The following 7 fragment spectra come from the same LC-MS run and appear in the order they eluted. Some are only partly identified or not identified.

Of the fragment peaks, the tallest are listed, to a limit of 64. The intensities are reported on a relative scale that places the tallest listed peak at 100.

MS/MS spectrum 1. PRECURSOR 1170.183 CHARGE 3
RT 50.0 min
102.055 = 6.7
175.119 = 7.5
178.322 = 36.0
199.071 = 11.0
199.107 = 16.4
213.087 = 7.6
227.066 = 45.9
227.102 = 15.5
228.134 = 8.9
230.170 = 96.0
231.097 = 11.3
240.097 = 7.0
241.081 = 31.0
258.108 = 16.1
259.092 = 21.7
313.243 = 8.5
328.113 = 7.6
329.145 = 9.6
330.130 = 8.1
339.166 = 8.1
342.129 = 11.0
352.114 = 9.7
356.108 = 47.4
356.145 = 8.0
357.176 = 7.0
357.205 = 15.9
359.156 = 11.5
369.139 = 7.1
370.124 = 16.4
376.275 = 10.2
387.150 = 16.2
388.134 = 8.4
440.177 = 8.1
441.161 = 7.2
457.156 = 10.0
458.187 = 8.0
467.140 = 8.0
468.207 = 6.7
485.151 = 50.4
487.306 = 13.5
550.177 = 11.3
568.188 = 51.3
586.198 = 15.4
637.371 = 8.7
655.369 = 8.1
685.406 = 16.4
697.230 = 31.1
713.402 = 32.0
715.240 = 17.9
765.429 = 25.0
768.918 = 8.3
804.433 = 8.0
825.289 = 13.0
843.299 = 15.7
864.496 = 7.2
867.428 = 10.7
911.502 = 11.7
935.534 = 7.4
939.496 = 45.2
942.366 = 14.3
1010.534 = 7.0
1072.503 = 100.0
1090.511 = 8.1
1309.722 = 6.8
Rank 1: [+229.1629]-YGSEEDC[+45.9877]S[+79.9663]SATSGSVGANSTTGGIAVGASSSK[+229.1629] - 15%; else [+229.1629]-YGSEEDC[+45.9877]SS[+79.9663]ATSGSVGANSTTGGIAVGASSSK[+229.1629] - 10%; else [+229.1629]-YGS[+79.9663]EEDC[+45.9877]SSATSGSVGANSTTGGIAVGASSSK[+229.1629] - 5%; else something unlisted - 70%
The fragments leave the site open.
What each peak is for the first candidate: 102.055 -> E immonium; 230.170 -> intact tag; 376.275 -> y1; 637.371 -> y4; 765.429 -> y6; 864.496 -> y7; 935.534 -> y8

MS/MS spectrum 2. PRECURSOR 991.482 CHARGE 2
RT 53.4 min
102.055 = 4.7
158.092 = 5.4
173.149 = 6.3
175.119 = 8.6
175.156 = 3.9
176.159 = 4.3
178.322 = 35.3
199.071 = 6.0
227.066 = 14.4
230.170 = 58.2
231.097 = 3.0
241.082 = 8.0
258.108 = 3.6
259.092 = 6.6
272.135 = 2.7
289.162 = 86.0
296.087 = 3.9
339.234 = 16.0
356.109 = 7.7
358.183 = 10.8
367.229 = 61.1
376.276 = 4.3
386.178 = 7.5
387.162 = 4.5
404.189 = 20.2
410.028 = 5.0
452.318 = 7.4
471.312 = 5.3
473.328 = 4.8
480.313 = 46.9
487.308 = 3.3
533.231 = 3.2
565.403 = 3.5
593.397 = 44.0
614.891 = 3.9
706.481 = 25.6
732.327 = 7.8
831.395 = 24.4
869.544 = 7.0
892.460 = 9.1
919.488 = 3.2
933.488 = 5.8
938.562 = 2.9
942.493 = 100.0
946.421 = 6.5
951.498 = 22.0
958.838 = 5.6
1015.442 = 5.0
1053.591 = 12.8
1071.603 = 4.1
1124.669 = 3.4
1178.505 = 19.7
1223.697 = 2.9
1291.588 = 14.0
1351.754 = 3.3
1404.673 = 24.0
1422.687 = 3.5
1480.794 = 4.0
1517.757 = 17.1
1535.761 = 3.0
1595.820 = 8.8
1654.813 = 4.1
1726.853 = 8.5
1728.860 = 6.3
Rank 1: [+229.1629]-HILIYS[+79.9663]DVAQEDGGR - 99%
Mods: a TMT 6/10/11-plex tag on the N-terminus and phosphorylation on S6
Explained intensity: 76%
Bond coverage: 12 of 14
What each peak is: 102.055 -> E immonium; 158.092 -> y1-NH3; 175.119 -> y1; 230.170 -> intact tag; 258.108 -> QE internal; 272.135 -> y3-NH3; 289.162 -> y3; 339.234 -> a1; 367.229 -> b1; 386.178 -> y4-H2O; 387.162 -> y4-NH3; 404.189 -> y4; 452.318 -> a2; 480.313 -> b2; 533.231 -> y5; 565.403 -> a3; 593.397 -> b3; 706.481 -> b4; 732.327 -> y7; 831.395 -> y8; 869.544 -> b5; 938.562 -> b6-H3PO4; 942.493 -> precursor-H3PO4^2; 946.421 -> y9; 1015.442 -> y10-H3PO4; 1053.591 -> b7-H3PO4; 1178.505 -> y11-H3PO4; 1223.697 -> b9-H3PO4; 1291.588 -> y12-H3PO4; 1351.754 -> b10-H3PO4; 1404.673 -> y13-H3PO4; 1480.794 -> b11-H3PO4; 1517.757 -> y14-H3PO4; 1595.820 -> b12-H3PO4

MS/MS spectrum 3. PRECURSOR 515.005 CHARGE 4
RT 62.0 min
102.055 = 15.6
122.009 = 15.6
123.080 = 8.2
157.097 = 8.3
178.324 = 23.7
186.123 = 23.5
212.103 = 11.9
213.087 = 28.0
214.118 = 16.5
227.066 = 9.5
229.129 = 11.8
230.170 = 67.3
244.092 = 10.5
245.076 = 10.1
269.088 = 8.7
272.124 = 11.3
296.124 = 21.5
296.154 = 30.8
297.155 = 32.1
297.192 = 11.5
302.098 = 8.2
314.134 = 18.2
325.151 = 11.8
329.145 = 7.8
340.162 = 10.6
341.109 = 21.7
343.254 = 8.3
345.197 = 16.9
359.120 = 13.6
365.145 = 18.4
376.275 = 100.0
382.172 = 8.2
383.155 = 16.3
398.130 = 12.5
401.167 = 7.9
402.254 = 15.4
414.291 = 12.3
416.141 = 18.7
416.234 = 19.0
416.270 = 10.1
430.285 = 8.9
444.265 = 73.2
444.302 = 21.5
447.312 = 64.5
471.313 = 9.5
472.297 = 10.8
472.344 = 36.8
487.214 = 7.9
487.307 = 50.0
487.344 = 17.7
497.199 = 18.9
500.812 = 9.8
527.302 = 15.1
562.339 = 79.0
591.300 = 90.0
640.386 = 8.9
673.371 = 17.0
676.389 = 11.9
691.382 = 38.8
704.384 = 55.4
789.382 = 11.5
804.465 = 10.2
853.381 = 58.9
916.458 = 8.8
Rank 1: [+229.1629]-DVM[+15.9949]IC[+45.9877]PDTSLEDAK[+229.1629] - 99%
Mods: a TMT 6/10/11-plex tag on the N-terminus, oxidation on M3, methylthio (MMTS) blocking on C5 and a TMT 6/10/11-plex tag on K14
Explained intensity: 58%
Bond coverage: 10 of 13
What each peak is: 102.055 -> E immonium; 213.087 -> PD internal; 227.066 -> ED-H2O internal; 230.170 -> intact tag; 245.076 -> ED internal; 296.124 -> PDT-H2O internal; 314.134 -> PDT internal; 345.197 -> b1; 376.275 -> y1; 401.167 -> PDTS internal; 416.270 -> a2; 430.285 -> y2-NH3; 444.265 -> b2; 447.312 -> y2; 527.302 -> b3-CH4SO; 562.339 -> y3; 591.300 -> b3; 640.386 -> b4-CH4SO; 673.371 -> y4-H2O; 676.389 -> a4; 691.382 -> y4; 704.384 -> b4; 789.382 -> b5-CH4SO; 804.465 -> y5; 853.381 -> b5

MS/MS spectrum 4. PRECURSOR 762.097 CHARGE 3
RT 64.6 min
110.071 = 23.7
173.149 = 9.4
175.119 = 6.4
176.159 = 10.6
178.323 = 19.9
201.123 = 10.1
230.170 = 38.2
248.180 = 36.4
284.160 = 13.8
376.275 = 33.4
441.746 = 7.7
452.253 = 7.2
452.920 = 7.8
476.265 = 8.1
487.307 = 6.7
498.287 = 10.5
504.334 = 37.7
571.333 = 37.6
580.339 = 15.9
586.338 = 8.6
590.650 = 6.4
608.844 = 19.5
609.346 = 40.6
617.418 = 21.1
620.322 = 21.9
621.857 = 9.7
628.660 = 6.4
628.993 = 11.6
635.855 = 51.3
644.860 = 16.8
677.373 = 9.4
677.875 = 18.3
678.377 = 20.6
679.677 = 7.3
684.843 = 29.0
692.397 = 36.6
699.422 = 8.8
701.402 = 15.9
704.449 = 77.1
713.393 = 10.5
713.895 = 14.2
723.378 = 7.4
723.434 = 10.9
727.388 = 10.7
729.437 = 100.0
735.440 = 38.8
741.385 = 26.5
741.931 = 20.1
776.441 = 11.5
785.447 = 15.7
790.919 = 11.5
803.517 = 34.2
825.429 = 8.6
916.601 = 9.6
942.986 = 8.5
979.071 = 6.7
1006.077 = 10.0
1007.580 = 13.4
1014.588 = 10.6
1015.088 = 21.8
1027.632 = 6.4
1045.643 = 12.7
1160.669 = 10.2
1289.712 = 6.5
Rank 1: [+229.1629]-S[+79.9663]K[+229.1629]QLEDELVSLQK[+229.1629] - 99%
Mods: a TMT 6/10/11-plex tag on the N-terminus, phosphorylation on S1, a TMT 6/10/11-plex tag on K2 and a TMT 6/10/11-plex tag on K13
Explained intensity: 56%
Bond coverage: 10 of 12
What each peak is: 201.123 -> SL internal; 230.170 -> intact tag; 376.275 -> y1; 441.746 -> b3^2; 487.307 -> y2-NH3; 498.287 -> b4^2; 504.334 -> y2; 571.333 -> b6-H3PO4^2; 617.418 -> y3; 620.322 -> b6^2; 635.855 -> b7-H3PO4^2; 684.843 -> b7^2; 692.397 -> b8-H3PO4^2; 704.449 -> y4; 729.437 -> precursor-H3PO4^3; 741.385 -> b8^2; 741.931 -> b9-H3PO4^2; 785.447 -> b10-H3PO4^2; 790.919 -> b9^2; 803.517 -> y5; 825.429 -> b10-H2O^2; 916.601 -> y6; 1027.632 -> y7-H2O; 1045.643 -> y7; 1160.669 -> y8; 1289.712 -> y9

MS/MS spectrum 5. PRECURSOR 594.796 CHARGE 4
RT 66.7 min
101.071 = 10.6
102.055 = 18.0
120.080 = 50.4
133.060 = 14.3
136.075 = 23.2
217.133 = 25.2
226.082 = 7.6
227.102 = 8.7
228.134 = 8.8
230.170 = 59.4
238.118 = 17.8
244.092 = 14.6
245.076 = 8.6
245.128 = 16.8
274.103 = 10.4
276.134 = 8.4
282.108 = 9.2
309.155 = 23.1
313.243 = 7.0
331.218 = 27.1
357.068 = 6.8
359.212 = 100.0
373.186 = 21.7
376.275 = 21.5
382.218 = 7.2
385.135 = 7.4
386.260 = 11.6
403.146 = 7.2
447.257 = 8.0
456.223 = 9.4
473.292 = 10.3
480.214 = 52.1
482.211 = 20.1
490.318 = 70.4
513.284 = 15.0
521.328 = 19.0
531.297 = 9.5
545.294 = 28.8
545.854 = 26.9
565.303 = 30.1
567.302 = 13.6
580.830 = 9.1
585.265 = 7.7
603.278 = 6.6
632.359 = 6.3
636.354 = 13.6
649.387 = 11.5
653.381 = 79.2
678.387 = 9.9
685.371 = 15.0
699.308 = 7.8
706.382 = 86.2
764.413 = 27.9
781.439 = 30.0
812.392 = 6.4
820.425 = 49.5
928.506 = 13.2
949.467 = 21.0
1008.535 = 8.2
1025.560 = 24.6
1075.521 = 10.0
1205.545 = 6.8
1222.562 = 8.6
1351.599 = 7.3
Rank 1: [+229.1629]-TC[+45.9877]LLNETGDEPFQYK[+229.1629]N - 99%
Mods: a TMT 6/10/11-plex tag on the N-terminus, methylthio (MMTS) blocking on C2 and a TMT 6/10/11-plex tag on K15
Explained intensity: 70%
Bond coverage: 12 of 15
What each peak is: 101.071 -> Q immonium; 102.055 -> E immonium; 120.080 -> F immonium; 133.060 -> y1; 136.075 -> Y immonium; 217.133 -> PF-CO internal; 226.082 -> NE-H2O internal; 227.102 -> EP internal; 228.134 -> LN internal; 230.170 -> intact tag; 244.092 -> NE internal; 245.076 -> DE internal; 245.128 -> PF internal; 274.103 -> TGD internal; 276.134 -> FQ internal; 331.218 -> b1; 373.186 -> PFQ internal; 403.146 -> ETGD internal; 473.292 -> y2-NH3; 480.214 -> b2; 490.318 -> y2; 513.284 -> y6^2; 521.328 -> YK[+229.1629] internal; 565.303 -> a3; 636.354 -> y3-NH3; 649.387 -> QYK[+229.1629] internal; 653.381 -> y3; 678.387 -> a4; 706.382 -> b4; 764.413 -> y4-NH3; 781.439 -> y4; 820.425 -> b5; 928.506 -> y5; 949.467 -> b6; 1008.535 -> y6-NH3; 1025.560 -> y6; 1205.545 -> b9-NH3; 1222.562 -> b9; 1351.599 -> b10

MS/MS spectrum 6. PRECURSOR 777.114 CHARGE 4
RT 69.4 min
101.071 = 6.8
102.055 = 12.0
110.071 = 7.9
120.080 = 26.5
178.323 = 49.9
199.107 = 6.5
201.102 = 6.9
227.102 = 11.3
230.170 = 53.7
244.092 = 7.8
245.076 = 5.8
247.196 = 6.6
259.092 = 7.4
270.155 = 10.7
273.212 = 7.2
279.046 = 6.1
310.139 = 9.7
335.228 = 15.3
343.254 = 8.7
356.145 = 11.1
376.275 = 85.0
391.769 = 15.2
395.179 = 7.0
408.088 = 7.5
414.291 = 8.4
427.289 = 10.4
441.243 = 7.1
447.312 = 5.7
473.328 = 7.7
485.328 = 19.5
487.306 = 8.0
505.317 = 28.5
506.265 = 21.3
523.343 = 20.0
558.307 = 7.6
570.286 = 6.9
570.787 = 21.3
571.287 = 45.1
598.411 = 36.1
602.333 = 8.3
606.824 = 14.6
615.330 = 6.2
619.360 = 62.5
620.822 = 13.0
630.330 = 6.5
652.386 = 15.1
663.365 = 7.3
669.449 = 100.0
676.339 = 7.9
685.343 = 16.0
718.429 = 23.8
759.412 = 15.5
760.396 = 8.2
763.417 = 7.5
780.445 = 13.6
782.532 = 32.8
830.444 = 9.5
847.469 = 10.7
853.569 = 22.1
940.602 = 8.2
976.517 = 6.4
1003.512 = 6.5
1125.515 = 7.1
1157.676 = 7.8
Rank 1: [+229.1629]-LAALALASSENSST[+79.9663]PEEC[+45.9877]EEVNEK[+229.1629] - 35%; else [+229.1629]-LAALALASS[+79.9663]ENSSTPEEC[+45.9877]EEVNEK[+229.1629] - 30%; else [+229.1629]-LAALALASSENS[+79.9663]STPEEC[+45.9877]EEVNEK[+229.1629] - 15%; else [+229.1629]-LAALALASSENSS[+79.9663]TPEEC[+45.9877]EEVNEK[+229.1629] - 15%
The fragments leave the site open.
What each peak is for the first candidate: 102.055 -> E immonium; 199.107 -> PE-CO internal; 227.102 -> PE internal; 230.170 -> intact tag; 244.092 -> EN internal; 259.092 -> EE internal; 279.046 -> EC[+45.9877] internal; 343.254 -> b1; 356.145 -> PEE internal; 376.275 -> y1; 408.088 -> EEC[+45.9877] internal; 414.291 -> b2; 485.328 -> b3; 487.306 -> y2-H2O; 505.317 -> y2; 598.411 -> b4; 602.333 -> y3-NH3; 619.360 -> y3; 669.449 -> b5; 718.429 -> y4; 782.532 -> b6; 830.444 -> y5-NH3; 847.469 -> y5; 853.569 -> b7; 940.602 -> b8; 976.517 -> y6; 1125.515 -> y7

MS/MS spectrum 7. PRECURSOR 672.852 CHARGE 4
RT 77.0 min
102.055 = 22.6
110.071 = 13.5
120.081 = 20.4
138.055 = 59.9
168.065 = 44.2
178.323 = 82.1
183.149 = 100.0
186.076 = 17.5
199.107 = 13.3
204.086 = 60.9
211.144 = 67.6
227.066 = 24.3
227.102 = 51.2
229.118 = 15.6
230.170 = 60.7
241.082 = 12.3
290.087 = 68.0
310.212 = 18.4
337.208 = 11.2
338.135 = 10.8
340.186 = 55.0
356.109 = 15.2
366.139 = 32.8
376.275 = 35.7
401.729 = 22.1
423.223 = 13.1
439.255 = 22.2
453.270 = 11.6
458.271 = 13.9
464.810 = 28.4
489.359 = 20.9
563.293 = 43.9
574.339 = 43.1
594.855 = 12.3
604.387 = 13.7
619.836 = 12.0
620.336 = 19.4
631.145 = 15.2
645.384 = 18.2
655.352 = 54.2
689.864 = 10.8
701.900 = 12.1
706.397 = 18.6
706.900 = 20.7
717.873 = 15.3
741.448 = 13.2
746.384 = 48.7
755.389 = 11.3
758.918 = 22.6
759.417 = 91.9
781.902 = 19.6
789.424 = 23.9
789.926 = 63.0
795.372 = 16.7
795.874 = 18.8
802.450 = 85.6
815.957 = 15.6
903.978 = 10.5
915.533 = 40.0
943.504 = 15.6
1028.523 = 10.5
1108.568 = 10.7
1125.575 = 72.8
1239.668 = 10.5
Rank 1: [+229.1629]-SGSIVELLAGGGSSC[+45.9877]S[+79.9663]PVLSRK[+229.1629] - 50%; else [+229.1629]-SGSIVELLAGGGSS[+79.9663]C[+45.9877]SPVLSRK[+229.1629] - 20%; else [+229.1629]-SGSIVELLAGGGS[+79.9663]SC[+45.9877]SPVLSRK[+229.1629] - 20%
The fragments leave the site open.
What each peak is for the first candidate: 102.055 -> E immonium; 230.170 -> intact tag; 376.275 -> y1; 464.810 -> y6^2; 574.339 -> b4; 717.873 -> y12-H3PO4^2; 746.384 -> y13-H3PO4^2; 781.902 -> y14-H3PO4^2; 795.372 -> y13^2; 795.874 -> y13^2+i; 802.450 -> b6; 915.533 -> b7

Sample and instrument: Material from Mus musculus was analysed. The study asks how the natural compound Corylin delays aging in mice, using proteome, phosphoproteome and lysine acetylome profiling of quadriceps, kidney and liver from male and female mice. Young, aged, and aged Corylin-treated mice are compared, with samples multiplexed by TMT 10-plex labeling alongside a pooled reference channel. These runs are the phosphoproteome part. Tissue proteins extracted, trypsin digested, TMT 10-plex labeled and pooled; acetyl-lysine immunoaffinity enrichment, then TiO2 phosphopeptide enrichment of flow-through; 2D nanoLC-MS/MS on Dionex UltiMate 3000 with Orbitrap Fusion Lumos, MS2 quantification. Sample conditions: strain: C57BL/6J; material: quadriceps muscle; extract: TiO2 phosphopeptide enrichment (acetyl-lysine flow-through); sex: female; mixed groups: young, aged, aged + Corylin, pooled reference. enzyme=trypsin. Data acquired on Orbitrap Fusion Lumos.